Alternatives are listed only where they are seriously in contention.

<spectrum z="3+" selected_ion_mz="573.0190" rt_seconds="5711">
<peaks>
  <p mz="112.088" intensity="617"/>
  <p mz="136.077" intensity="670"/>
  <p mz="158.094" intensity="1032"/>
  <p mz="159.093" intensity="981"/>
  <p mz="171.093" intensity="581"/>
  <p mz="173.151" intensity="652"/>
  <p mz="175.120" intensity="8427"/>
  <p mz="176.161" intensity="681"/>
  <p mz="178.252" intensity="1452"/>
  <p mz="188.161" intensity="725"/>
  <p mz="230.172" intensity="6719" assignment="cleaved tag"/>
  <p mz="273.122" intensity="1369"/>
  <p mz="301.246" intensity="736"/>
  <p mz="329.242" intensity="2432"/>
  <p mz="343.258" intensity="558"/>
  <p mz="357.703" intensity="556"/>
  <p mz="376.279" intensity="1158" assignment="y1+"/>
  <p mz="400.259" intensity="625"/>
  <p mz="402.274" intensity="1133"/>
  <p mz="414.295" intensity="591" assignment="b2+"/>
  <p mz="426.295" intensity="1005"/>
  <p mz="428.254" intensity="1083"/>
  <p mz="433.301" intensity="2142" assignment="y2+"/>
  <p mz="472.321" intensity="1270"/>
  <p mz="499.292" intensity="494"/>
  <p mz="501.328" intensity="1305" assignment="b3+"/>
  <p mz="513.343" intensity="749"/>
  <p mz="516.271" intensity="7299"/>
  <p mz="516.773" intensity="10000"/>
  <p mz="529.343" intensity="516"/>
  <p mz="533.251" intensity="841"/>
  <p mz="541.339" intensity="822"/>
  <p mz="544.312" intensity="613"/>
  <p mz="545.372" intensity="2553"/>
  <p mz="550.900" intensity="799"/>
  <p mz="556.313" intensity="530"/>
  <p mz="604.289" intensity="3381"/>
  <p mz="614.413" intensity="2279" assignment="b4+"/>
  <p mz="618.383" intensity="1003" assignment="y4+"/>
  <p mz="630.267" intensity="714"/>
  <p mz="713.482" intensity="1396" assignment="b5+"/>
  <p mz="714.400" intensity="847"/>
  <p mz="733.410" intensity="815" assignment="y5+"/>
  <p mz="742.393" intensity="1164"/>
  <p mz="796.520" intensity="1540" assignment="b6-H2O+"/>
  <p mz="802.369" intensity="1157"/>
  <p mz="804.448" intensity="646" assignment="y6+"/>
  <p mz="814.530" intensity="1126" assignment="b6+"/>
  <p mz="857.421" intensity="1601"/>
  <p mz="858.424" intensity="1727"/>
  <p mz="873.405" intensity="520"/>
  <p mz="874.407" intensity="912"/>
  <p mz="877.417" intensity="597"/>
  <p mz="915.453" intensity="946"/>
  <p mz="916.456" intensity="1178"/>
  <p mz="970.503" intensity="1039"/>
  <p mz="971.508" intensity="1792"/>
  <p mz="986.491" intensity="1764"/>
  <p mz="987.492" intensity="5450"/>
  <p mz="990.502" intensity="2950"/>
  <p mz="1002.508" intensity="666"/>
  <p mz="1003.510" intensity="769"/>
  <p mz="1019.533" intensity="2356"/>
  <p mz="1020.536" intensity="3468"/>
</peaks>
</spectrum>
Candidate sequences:
* [TMT6plex]-ALSLVTVADGQGK[TMT6plex] | very likely, 90%
Modified residues: a TMT 6/10/11-plex tag on the N-terminus and a TMT 6/10/11-plex tag on K13; Monoisotopic mass: 1716.0187 Da; Precursor error: +9.6 ppm; Bonds covered: 10 of 12; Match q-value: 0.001; Protein match: Uncharacterized protein (Dhaf_2896, B8FYJ6); Protein's organism: Desulfitobacterium hafniense; Observed mass: 1716.035 Da; Order taken from the database: A1-L2, G10-Q11

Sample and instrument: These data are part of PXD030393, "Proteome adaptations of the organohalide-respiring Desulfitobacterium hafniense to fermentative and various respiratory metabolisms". Sample species: Desulfitobacterium hafniense DCB-2. Experimental condition: strain: DCB-2; material: cells; extract: OFF-Gel peptide fraction; fraction: 04. The proteins underwent trypsin digestion. Acquisition details: instrument Orbitrap Fusion Lumos, fragmentation HCD.